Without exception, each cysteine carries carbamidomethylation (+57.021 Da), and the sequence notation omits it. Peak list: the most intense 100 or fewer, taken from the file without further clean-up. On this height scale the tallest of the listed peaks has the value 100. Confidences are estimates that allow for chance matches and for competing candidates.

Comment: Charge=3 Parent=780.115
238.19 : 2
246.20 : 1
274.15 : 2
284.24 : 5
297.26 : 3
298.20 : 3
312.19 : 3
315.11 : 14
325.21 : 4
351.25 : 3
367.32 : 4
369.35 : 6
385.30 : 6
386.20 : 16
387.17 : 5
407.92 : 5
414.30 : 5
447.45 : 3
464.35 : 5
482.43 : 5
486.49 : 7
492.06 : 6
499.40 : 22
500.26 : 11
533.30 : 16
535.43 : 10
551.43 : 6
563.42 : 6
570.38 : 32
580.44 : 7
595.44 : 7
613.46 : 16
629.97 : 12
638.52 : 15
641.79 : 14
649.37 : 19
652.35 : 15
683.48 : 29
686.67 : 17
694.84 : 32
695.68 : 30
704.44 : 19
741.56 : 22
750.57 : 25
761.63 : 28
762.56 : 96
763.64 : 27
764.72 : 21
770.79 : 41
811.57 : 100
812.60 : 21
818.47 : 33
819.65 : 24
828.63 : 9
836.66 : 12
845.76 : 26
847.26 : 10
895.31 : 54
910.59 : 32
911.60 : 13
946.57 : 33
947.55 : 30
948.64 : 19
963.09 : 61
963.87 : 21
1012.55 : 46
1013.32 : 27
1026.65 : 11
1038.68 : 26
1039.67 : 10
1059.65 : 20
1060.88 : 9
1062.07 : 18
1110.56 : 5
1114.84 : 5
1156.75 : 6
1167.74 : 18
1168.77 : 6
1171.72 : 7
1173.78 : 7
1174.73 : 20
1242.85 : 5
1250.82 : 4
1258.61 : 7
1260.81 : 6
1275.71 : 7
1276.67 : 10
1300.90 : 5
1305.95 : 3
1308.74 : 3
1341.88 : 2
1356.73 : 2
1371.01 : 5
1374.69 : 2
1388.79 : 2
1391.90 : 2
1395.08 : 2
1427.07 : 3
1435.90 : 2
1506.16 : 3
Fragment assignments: 499.40 y4; 570.38 y5 +A; 683.48 y6 +L; 811.57 y8 +GA; 910.59 y9 +V; 1038.68 y10 +Q; 1167.74 y11 +E; 652.35 y12^2 +K[Label:13C(6)15N(2)]; 845.76 y16^2; 895.31 y17^2 +V; 963.09 y18^2 +K[Label:13C(6)15N(2)]; 1012.55 y19^2 +V; 1062.07 y20^2 +V; 315.11 b3 +NTV; 414.30 b4 +V; 649.37 b6 +K[Label:13C(6)15N(2)]V; 1171.72 b11; 1300.90 b12 +E; 828.63 b16^2; 836.66 y16-H2O^2; 297.26 b3-H2O; 533.30 b5-NH3; 818.47 b8-NH3; 750.57 a7; 812.60 y8 iso1; 911.60 y9 iso1; 1039.67 y10 iso1; 1168.77 y11 iso1
Proposed peptide: NTVVK[Label:13C(6)15N(2)]VEGISK[Label:13C(6)15N(2)]EQVGALASNIR[Label:13C(6)15N(4)], 0.99
Elemental formula: C81[13C]18H174N22[15N]8O33; Calculated mass: 2337.3226 Da; Explained intensity: 44%; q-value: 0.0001; Protein's organism: Staphylococcus aureus

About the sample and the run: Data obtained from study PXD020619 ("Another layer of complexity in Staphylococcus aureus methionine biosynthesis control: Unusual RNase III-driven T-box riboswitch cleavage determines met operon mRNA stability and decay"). The specimen is from Staphylococcus aureus subsp. aureus str. Newman. Sample conditions: strain: Newman; material: cells; medium: chemically defined medium without methionine; treatment: methionine addition after methionine deprivation; dose: 10 mM methionine. The peptides result from digestion with trypsin. Fragment masses are of low resolution, good to about 0.5 m/z.